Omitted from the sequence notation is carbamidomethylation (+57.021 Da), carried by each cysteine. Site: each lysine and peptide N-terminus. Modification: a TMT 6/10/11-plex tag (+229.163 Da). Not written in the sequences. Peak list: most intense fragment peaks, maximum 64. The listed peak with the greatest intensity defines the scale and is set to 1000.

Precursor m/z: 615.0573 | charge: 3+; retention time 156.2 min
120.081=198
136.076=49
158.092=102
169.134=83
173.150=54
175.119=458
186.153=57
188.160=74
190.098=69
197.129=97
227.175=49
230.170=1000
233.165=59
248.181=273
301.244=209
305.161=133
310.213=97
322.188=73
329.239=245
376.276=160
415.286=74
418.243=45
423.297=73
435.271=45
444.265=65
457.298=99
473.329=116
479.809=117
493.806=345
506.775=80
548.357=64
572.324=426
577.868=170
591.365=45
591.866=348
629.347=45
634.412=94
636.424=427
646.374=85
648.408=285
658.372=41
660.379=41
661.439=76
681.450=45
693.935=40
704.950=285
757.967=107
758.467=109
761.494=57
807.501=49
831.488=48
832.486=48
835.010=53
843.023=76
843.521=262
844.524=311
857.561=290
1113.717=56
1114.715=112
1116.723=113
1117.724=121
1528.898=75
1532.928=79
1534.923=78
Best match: VQDGKPVILLFR
Assignment confidence: confident
Modified residues: only the fixed ones
Mass error: +0.2 ppm
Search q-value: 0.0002
Source protein: Aladin (AAAS, Q9NRG9)
Position in protein: 421-432
Species: Homo sapiens
Neutral mass: 1842.150 Da
Order taken from the database: P6-V7
Annotation:
230.170: intact tag
175.119: y1
636.424: y9^2
572.324: b3
591.866: b7^2
493.806: b5^2
857.561: y7
648.408: b8^2
704.950: b9^2
329.239: b1
301.244: a1
120.081: immonium F
305.161: y2-NH3
758.467: y11^2 M+1
757.967: y11^2
158.092: y1-NH3
457.298: b2
197.129: internal PV
310.213: internal PVI
169.134: internal PV-CO
661.439: y5
415.286: internal GK
322.188: y2
423.297: internal PVIL
548.357: y4
761.494: b10^2
227.175: internal IL
418.243: y3-NH3
629.347: b4
435.271: y3
658.372: internal QDGK
693.935: y10^2

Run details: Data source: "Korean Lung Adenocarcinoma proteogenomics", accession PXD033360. Taxon: Homo sapiens. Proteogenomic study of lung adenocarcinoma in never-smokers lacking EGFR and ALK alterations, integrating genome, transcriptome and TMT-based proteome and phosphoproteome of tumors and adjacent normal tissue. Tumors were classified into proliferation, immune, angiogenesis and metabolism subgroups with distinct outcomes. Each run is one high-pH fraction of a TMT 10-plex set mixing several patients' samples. Recorded for this sample: material: lung tissue; clinical group: never-smoker lung adenocarcinoma without EGFR or ALK alteration; extract: tryptic peptides, high-pH reversed-phase fraction, global proteome; fraction: 1. Proteolytic enzyme: trypsin. For these measurements the instrument was Q Exactive and fragmentation was done by HCD.